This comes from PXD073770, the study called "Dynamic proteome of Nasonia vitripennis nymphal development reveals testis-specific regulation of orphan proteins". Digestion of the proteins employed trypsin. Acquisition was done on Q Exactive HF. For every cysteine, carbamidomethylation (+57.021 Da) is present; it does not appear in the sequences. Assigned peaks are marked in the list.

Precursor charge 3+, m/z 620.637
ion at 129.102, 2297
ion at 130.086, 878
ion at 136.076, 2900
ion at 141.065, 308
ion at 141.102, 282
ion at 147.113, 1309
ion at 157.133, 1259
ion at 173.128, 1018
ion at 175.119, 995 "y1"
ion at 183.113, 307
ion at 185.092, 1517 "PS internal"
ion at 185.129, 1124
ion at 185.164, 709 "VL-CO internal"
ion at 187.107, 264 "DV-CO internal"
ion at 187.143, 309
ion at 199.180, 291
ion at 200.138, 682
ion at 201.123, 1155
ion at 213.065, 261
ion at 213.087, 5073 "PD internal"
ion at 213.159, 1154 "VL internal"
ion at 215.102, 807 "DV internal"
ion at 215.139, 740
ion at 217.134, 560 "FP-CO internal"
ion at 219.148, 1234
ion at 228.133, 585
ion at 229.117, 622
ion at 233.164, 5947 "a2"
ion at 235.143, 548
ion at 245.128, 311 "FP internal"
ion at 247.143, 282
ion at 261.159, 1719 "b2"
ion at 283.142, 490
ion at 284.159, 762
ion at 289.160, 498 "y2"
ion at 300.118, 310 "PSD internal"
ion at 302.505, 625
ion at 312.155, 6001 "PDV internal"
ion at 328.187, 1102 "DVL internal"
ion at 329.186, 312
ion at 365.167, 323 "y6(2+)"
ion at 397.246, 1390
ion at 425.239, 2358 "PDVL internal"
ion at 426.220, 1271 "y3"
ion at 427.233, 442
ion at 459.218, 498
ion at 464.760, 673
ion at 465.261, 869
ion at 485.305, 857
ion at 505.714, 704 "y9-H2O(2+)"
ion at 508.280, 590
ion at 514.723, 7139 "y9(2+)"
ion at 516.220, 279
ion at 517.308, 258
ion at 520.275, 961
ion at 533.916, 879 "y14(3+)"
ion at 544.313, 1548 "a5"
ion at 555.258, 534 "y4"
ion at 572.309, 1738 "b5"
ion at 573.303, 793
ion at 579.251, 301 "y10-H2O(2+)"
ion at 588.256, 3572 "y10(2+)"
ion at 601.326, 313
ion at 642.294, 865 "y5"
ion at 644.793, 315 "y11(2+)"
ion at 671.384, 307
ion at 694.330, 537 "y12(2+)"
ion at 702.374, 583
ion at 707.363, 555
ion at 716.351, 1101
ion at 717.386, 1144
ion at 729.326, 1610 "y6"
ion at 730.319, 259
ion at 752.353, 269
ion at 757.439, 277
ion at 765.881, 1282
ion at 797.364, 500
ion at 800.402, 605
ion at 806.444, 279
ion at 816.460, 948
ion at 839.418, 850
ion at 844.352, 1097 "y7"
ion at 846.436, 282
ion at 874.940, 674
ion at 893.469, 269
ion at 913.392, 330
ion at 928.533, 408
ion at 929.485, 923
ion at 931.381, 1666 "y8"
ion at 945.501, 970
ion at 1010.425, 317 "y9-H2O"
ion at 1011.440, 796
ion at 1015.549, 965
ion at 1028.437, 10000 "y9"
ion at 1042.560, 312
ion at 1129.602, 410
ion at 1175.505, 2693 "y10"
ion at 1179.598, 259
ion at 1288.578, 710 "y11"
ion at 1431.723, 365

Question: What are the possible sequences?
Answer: LFPDVLFPSDSSEHNR (firm, 99%)
Apparently also in the isolation window: LAFVEDELEVAEDRVK/3 at m/z 621.32, with 147.113 -> y1; 185.129 -> b2; 517.308 -> y4; 717.386 -> y6; 816.460 -> y7; 945.501 -> y8